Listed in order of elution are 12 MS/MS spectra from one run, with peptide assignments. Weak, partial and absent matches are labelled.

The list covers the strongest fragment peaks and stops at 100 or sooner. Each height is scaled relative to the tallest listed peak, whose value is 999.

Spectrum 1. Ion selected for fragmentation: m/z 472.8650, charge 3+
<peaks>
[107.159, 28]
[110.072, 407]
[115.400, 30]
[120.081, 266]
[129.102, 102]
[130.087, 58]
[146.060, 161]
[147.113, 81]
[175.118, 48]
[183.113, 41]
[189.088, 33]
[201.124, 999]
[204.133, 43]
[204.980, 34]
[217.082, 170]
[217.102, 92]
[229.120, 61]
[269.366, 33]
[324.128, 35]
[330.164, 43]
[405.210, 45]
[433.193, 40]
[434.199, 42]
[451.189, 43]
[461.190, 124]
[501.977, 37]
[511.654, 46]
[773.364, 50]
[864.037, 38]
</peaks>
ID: DLTDAGM(+15.99)M(+15.99)DC(+57.02)KK
Chance of being right: 90%
Also possible: nothing close
PTMs: oxidation on M7, oxidation on M8 and carbamidomethylation on C10; Elemental formula: C54H93N15O23S3; Monoisotopic mass: 1415.5731 Da; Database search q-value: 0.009; Protein match: Elongation factor Ts (tsf, P55975); Position in protein: 14-25; Protein's organism: Helicobacter pylori
Fragment ions: a2 (201.124) | y1-H2O (129.102) | y1 (147.113) | b2 (229.120) | y1-NH3 (130.087) | b3 (330.164) | y7²⁺ (451.189)

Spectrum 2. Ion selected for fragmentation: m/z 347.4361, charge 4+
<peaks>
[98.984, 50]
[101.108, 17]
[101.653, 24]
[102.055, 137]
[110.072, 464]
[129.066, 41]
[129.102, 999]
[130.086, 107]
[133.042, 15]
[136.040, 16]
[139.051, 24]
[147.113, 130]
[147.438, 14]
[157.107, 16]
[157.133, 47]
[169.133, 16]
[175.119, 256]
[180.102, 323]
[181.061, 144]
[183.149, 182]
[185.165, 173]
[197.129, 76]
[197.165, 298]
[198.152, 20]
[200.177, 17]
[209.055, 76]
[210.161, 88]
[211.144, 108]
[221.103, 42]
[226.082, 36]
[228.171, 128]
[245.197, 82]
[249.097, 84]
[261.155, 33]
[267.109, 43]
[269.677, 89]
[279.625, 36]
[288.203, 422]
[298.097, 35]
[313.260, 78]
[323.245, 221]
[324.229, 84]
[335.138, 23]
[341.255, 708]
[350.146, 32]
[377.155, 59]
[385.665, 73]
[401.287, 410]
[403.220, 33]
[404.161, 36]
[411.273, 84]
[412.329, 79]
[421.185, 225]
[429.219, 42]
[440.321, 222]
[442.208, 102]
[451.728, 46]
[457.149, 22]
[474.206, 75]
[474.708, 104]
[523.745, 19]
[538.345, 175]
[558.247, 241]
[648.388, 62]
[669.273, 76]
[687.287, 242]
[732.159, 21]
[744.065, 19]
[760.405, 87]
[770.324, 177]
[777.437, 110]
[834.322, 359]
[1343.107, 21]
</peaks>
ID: KVIVIM(+15.99)EHC(+57.02)NK
Chance of being right: 99%
Also possible: nothing close
PTMs: oxidation on M6 and carbamidomethylation on C9; Elemental formula: C59H103N17O17S2; Monoisotopic mass: 1385.7159 Da; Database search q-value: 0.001; Protein match: Succinyl-CoA:3-ketoacid coenzyme A transferase subunit B (scoB, P56007); Position in protein: 134-144; Protein's organism: Helicobacter pylori
Fragment ions: y1-H2O (129.102) | b3 (341.255) | imm(H) (110.072) | y6 (834.322) | y5 (687.287) | y4 (558.247) | y3 (421.185) | b4 (440.321) | b3-H2O (323.245) | y6-CH4SO (770.324) | imm(E) (102.055) | y1 (147.113) | b2 (228.171) | b2-NH3 (211.144) | y1-NH3 (130.086) | y7-CH4SO²⁺ (442.208) | b2-H2O (210.161) | b3-NH3 (324.229) | int. EH-H2O (249.097) | a4 (412.329) | a3 (313.260) | y5-H2O (669.273) | y7²⁺ (474.206) | int. EH (267.109) | y4²⁺ (279.625) | y3-NH3 (404.161) | int. HC(+57.02) (298.097) | y2 (261.155) | y5-H2O²⁺ (335.138) | y8²⁺ (523.745) | a2 (200.177) | a1 (101.108) | imm(C(cam)) (133.042)

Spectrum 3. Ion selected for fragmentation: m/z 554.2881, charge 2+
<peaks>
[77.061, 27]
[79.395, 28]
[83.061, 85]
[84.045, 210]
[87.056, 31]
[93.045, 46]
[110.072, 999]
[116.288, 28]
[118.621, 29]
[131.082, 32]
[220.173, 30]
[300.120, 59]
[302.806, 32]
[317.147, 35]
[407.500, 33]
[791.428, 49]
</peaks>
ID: KKEELYPNS
Chance of being right: 60%
Also possible: nothing close
Fragment ions: imm(E-H2O) (84.045) | y3-NH3 (300.120) | b6 (791.428) | y3 (317.147) | imm(N) (87.056)

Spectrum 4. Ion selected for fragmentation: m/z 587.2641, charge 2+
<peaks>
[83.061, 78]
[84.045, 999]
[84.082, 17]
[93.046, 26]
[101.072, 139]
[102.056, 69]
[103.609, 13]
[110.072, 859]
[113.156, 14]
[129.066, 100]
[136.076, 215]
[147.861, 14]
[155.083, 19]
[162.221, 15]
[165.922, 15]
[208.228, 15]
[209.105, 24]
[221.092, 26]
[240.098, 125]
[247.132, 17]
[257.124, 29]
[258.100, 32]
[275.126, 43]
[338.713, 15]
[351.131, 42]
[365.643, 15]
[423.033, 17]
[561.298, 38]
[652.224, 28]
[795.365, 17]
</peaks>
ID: YGGTSM(+15.99)GSIER
Chance of being right: 90%
Also possible: nothing close
PTMs: oxidation on M6; Elemental formula: C47H76N14O19S; Monoisotopic mass: 1172.5132 Da; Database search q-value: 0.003; Protein match: Aspartokinase (lysC, O25827); Position in protein: 7-17; Protein's organism: Helicobacter pylori
Fragment ions: imm(E-H2O) (84.045) | imm(Y) (136.076) | imm(E) (102.056) | y5 (561.298) | b2 (221.092) | y7 (795.365)

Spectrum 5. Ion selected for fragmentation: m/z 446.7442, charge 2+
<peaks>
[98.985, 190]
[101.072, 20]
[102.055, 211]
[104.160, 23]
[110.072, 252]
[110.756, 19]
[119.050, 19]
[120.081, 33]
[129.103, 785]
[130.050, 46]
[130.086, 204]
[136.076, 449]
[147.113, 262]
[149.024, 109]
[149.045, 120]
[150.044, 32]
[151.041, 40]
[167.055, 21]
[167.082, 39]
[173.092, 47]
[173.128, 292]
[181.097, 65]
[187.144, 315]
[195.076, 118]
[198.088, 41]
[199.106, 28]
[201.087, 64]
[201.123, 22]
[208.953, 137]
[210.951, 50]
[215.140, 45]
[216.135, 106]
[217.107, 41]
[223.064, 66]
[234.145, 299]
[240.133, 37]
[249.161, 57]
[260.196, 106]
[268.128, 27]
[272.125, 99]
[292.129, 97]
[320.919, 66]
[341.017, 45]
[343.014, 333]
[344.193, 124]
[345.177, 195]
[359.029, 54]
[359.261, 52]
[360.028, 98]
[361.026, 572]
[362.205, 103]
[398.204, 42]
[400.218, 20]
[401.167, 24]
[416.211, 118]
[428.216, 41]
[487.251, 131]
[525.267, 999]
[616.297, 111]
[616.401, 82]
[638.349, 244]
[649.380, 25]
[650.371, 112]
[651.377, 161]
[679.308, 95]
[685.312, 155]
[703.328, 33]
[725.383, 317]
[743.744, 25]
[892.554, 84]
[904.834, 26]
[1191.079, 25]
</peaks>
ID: EM(+15.99)GTVVLK
Chance of being right: 90%
Also possible: nothing close
PTMs: oxidation on M2; Elemental formula: C38H69N9O13S; Monoisotopic mass: 891.4736 Da; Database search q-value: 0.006
Fragment ions: y1-H2O (129.103) | y1 (147.113) | a1 (102.055) | y1-NH3 (130.086) | y2 (260.196) | y6 (616.401) | y3 (359.261)

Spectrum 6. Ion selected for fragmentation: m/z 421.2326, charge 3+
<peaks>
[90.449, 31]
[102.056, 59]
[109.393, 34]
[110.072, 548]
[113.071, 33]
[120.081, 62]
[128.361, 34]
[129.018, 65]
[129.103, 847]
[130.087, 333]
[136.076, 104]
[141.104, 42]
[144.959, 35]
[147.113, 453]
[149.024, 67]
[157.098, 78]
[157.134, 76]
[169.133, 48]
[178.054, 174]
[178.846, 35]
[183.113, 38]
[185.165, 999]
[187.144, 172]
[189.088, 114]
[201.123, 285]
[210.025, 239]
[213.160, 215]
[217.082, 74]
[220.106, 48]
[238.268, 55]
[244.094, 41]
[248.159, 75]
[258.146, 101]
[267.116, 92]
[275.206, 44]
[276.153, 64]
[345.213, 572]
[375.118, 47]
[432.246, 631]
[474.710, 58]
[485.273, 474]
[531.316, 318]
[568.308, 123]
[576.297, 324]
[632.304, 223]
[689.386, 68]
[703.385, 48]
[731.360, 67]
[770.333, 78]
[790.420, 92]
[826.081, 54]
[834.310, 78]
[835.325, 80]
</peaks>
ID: KLGADM(+15.99)VVSPTK
Chance of being right: 99%
Also possible: nothing close
PTMs: oxidation on M6; Elemental formula: C54H96N14O18S; Monoisotopic mass: 1260.6748 Da; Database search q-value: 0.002
Fragment ions: y1-H2O (129.103) | y4 (432.246) | y3 (345.213) | b5 (485.273) | y1 (147.113) | y1-NH3 (130.087) | y5 (531.316) | b6 (632.304) | b6-CH4SO (568.308) | y2 (248.159) | b3-H2O²⁺ (141.104) | int. GAD (244.094)

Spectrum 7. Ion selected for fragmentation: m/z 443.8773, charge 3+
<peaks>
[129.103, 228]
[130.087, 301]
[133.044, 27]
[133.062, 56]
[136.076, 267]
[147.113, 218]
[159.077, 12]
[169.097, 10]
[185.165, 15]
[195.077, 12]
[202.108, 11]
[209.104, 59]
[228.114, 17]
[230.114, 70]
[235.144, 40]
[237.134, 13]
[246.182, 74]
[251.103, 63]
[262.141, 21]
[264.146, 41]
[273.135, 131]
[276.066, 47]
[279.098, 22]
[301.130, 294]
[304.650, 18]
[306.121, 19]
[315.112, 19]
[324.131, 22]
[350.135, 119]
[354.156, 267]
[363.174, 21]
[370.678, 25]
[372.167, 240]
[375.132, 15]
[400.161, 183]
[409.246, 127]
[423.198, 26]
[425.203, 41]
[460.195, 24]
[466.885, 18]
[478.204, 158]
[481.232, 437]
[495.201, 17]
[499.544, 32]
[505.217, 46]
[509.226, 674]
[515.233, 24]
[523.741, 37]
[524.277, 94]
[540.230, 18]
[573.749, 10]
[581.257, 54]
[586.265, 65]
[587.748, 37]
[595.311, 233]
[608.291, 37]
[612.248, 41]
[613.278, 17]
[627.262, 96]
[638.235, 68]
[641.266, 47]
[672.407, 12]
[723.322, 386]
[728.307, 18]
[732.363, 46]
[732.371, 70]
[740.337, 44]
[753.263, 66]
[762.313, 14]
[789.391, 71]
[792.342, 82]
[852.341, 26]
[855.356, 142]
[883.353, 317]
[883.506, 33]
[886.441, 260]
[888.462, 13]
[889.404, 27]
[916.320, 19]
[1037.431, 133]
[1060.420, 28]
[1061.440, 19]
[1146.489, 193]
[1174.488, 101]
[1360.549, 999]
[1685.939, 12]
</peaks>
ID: TQIASTTSDYDK
Chance of being right: 90%
Also possible: nothing close
PTMs: none; Elemental formula: C55H88N14O24; Monoisotopic mass: 1328.6096 Da; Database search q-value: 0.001; Protein match: Chaperonin GroEL (groEL, P42383); Position in protein: 350-361; Protein's organism: Helicobacter pylori
Fragment ions: y1-NH3 (130.087) | imm(Y) (136.076) | y1-H2O (129.103) | y1 (147.113) | y5 (627.262) | b2 (230.114) | y3 (425.203) | y2 (262.141) | y6 (728.307) | y4 (540.230)

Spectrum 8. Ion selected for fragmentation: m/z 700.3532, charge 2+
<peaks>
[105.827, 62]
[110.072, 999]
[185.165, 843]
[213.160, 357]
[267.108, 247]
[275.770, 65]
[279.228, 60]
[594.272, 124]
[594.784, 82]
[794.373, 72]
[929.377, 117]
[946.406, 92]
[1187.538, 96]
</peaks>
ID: VIIQDNMHSNTK
Chance of being right: 60%
Also possible: nothing close
Fragment ions: imm(H) (110.072) | a2 (185.165) | b2 (213.160) | y10²⁺ (594.272) | y8-NH3 (929.377) | y10 (1187.538) | y8 (946.406)

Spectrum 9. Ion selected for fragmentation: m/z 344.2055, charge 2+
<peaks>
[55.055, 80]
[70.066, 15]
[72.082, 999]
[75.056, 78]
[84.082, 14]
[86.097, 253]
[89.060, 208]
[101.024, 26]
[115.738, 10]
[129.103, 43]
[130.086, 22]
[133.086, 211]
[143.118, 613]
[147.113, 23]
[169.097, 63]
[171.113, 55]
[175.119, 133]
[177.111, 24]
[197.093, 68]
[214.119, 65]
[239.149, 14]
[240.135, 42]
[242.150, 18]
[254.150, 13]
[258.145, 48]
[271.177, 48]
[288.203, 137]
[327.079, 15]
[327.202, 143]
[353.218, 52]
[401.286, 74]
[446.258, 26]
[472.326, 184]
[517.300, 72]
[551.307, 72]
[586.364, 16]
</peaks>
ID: GIAGLEK
Chance of being right: 70%
Also possible: nothing close
Fragment ions: a2 (143.118) | imm(L/I) (86.097) | y5 (517.300) | b2 (171.113) | y2-H2O (258.145) | y1-H2O (129.103) | y4 (446.258) | y1 (147.113) | y1-NH3 (130.086) | b3 (242.150) | imm(K-NH3) (84.082)

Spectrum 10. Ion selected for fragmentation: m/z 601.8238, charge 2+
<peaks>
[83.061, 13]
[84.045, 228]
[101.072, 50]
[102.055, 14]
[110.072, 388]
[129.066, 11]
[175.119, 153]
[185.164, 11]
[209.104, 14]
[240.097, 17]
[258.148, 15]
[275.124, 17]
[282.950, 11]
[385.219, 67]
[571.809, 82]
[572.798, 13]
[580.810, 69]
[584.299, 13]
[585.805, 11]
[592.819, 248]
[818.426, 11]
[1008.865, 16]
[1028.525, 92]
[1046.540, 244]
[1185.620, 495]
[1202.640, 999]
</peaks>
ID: RIDFNRPER
Chance of being right: 90%
Also possible: nothing close
PTMs: none; Elemental formula: C51H83N19O15; Monoisotopic mass: 1201.6316 Da; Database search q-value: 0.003
Fragment ions: p (1202.640) | p-H2O²⁺ (592.819) | y8 (1046.540) | imm(E-H2O) (84.045) | y1 (175.119) | b8 (1028.525) | b3 (385.219) | imm(E) (102.055) | y6 (818.426)

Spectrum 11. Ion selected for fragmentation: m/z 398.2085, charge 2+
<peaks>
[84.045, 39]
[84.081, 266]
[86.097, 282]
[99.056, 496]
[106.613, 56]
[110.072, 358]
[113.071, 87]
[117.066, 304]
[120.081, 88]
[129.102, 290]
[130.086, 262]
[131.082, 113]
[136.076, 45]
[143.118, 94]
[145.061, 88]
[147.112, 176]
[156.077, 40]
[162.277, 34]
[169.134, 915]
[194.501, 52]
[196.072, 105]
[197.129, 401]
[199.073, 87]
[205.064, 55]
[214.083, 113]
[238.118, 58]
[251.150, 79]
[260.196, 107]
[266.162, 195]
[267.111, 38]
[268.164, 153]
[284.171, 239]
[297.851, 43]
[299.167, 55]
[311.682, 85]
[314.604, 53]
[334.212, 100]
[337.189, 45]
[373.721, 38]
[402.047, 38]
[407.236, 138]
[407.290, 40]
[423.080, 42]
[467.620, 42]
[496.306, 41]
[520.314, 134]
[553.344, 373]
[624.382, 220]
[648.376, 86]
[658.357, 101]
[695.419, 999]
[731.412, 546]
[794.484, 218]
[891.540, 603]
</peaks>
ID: M(+15.99)GALM(+15.99)LK
Chance of being right: 90%
Also possible: nothing close
PTMs: oxidation on M1 and oxidation on M5; Elemental formula: C33H62N8O10S2; Monoisotopic mass: 794.4030 Da; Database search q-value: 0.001; Protein match: Phosphate acyltransferase (plsX, O24993); Position in protein: 254-260; Protein's organism: Helicobacter pylori
Fragment ions: y1-H2O (129.102) | imm(L/I) (86.097) | imm(K-NH3) (84.081) | y1-NH3 (130.086) | y1 (147.112) | y3 (407.236) | y4 (520.314) | y2 (260.196) | y6 (648.376) | b2 (205.064)

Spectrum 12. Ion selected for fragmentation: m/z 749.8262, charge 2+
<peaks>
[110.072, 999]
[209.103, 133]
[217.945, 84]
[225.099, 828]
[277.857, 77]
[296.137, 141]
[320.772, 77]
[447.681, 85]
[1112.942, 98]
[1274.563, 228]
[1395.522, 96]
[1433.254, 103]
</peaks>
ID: SHAGFEYTSDQEK
Chance of being right: 60%
Also possible: nothing close
Fragment ions: imm(H) (110.072) | b2 (225.099) | y11 (1274.563) | b3 (296.137) | int. HA (209.103)

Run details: The sample: organism: Helicobacter pylori. Digested with trypsin.